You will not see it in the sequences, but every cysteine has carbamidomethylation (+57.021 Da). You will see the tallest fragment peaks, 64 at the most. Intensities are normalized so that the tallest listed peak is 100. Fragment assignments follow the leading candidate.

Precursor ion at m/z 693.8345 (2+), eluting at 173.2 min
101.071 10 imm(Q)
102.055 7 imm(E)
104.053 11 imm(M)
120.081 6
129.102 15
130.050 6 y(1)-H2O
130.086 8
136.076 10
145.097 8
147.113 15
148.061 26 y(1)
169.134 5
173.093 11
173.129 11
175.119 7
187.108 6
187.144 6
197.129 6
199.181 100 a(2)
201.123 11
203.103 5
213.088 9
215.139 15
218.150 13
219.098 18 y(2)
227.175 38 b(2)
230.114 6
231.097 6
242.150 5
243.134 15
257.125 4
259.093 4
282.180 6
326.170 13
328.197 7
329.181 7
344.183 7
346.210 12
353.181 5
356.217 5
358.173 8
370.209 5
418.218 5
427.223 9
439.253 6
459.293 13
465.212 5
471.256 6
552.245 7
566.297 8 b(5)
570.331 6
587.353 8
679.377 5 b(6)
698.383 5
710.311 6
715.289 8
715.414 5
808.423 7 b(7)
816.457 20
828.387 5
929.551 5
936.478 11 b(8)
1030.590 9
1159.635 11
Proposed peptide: LLSDHIEQMTAE (firm, 99%)
Elemental formula: C58H95N15O22S
Calculated mass: 1385.6497 Da
Intensity explained: 37%
Cleavages seen: 7 of 11
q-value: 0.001
Protein's organism: Felis catus

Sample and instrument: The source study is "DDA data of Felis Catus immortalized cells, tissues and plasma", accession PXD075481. Sample origin: Felis catus. Recorded for this sample: material: brain tissue; health: healthy. The digest was prepared with trypsin. These are HCD spectra acquired on Q Exactive HF.